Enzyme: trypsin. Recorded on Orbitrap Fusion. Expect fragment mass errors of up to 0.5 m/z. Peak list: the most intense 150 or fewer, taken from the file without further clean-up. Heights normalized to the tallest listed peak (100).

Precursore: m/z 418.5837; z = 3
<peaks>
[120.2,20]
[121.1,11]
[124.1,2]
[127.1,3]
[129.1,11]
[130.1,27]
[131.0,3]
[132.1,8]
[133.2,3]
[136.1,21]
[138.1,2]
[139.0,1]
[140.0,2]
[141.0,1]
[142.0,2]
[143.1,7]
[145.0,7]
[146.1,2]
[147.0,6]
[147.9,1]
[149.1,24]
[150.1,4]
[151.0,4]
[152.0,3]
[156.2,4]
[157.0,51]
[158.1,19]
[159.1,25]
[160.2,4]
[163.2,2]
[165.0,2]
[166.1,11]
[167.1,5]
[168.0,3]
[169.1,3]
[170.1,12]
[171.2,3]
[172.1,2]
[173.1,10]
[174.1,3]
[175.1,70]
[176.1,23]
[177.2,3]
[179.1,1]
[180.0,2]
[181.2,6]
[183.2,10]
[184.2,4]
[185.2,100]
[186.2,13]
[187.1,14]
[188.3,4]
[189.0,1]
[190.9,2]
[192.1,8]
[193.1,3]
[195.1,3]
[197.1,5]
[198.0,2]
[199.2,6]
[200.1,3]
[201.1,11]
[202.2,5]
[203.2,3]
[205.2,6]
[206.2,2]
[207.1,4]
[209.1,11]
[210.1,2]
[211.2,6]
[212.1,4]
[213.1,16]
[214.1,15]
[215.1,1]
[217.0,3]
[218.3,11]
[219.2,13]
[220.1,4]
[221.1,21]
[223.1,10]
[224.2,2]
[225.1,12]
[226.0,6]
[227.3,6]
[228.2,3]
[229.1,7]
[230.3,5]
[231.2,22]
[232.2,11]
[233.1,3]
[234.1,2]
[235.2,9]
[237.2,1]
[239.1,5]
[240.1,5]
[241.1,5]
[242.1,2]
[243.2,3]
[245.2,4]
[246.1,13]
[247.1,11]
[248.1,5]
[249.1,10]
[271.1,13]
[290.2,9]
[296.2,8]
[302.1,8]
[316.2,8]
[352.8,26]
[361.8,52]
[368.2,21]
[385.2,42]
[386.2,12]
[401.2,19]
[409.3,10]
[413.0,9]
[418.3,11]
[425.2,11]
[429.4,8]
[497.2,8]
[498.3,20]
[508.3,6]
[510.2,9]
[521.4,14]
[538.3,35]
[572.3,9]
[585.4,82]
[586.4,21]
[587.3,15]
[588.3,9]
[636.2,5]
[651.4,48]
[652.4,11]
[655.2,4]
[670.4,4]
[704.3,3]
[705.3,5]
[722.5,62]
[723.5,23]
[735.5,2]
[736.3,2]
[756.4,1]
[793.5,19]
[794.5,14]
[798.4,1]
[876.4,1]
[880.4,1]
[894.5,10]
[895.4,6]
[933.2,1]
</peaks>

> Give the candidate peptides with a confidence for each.
LVFTAHSIPLR, near certain

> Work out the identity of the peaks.
y1: 175.1
y3: 385.2
y4: 498.3
y5: 585.4
y6: 722.5
y6^2: 361.8
y7: 793.5
y8: 894.5
y9^2: 521.4
b2: 213.1
b7: 756.4
y1-H2O: 157.0
y3-NH3: 368.2
b2-H2O: 195.1
a2: 185.2
immonium F: 120.2
y3 M+1: 386.2
y5 M+1: 586.4
y6 M+1: 723.5
y8 M+1: 895.4

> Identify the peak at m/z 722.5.
The signal at m/z 722.5 corresponds to y6, namely the last 6 residues (HSIPLR), charge 1+.